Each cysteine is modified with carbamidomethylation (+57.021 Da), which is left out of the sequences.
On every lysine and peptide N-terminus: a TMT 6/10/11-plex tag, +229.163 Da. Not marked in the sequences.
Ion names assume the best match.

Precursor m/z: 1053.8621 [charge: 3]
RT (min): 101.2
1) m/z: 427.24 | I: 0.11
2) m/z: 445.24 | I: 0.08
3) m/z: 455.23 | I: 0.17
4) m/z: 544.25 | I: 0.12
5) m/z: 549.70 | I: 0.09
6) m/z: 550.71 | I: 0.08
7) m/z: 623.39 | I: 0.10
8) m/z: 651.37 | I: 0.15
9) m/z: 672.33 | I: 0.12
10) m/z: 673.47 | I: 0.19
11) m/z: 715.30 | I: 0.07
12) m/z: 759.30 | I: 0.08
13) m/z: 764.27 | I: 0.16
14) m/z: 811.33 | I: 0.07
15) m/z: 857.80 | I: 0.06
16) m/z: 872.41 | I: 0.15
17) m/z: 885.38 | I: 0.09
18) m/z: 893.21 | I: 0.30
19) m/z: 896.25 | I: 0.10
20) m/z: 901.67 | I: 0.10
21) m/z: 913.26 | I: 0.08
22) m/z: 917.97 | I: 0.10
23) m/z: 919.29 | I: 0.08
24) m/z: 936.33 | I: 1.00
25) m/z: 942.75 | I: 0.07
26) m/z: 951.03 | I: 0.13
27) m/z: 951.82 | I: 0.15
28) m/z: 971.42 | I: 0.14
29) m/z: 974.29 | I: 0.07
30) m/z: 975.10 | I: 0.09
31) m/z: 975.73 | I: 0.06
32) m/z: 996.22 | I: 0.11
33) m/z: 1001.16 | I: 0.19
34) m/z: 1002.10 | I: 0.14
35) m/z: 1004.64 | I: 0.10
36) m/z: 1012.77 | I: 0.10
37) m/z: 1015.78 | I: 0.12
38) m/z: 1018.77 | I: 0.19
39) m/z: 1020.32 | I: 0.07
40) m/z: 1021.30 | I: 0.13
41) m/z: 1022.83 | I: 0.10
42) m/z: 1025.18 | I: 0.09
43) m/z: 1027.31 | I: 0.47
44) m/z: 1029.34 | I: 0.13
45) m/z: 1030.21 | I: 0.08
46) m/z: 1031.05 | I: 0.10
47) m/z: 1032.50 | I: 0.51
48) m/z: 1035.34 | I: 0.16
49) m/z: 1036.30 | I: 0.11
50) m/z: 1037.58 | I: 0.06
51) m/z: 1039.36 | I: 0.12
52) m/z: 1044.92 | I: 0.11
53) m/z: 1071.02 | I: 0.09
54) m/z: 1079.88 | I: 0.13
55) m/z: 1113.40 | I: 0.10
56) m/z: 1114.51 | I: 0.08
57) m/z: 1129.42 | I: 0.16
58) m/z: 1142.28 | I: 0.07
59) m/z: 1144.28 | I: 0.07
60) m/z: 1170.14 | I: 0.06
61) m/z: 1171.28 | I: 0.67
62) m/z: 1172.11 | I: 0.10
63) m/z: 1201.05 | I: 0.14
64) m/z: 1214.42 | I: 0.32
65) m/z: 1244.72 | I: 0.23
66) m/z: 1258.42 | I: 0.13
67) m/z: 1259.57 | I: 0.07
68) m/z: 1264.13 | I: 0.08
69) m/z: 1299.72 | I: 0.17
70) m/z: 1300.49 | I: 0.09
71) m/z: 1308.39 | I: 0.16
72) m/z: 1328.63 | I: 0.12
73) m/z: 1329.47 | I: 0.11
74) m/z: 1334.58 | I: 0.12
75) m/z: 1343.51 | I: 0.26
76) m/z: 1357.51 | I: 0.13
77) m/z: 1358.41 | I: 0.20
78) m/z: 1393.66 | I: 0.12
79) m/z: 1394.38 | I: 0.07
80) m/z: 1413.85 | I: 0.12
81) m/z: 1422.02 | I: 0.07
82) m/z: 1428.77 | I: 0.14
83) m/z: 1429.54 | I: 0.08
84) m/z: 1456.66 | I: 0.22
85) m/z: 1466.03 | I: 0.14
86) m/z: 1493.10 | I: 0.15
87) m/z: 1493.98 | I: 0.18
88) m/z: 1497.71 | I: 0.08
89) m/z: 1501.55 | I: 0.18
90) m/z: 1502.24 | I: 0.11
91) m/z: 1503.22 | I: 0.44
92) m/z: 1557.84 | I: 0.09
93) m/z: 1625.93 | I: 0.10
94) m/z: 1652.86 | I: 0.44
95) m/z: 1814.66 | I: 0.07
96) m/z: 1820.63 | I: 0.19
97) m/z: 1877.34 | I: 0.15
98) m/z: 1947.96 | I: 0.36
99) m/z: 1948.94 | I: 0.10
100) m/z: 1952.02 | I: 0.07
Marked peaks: {"901.67": "y7", "673.47": "y12++", "951.82": "y17++", "1079.88": "y19++", "1201.05": "y21++", "1244.72": "y22++", "1358.41": "y24++", "1422.02": "y25++", "445.24": "b2", "544.25": "b3", "672.33": "b4", "759.30": "b5", "872.41": "b6", "1129.42": "b8", "1428.77": "b11", "1814.66": "b14", "936.33": "b15++", "1393.66": "b23++", "1493.10": "b25++", "1328.63": "y12-NH3", "427.24": "b2-H2O"}
Rank 1: SQVQSLEQEVAQEEGTSQALREEAQR, probability 99%
Chemical formula: C126[13C]4H216N39[15N]O51; Mass error: +0.1 ppm; Matched intensity: 24%; Backbone bonds with an ion: 15 of 25; Protein match: Centrosomal protein of 85 kDa (CEP85, Q6P2H3); Position in protein: 595-620

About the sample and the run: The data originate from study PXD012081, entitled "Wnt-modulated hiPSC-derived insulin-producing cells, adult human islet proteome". The sample originates from Homo sapiens. Digestion protease: trypsin. MS2 spectra: CID, acquired on Orbitrap Fusion. Expect fragment mass errors of up to 0.5 m/z.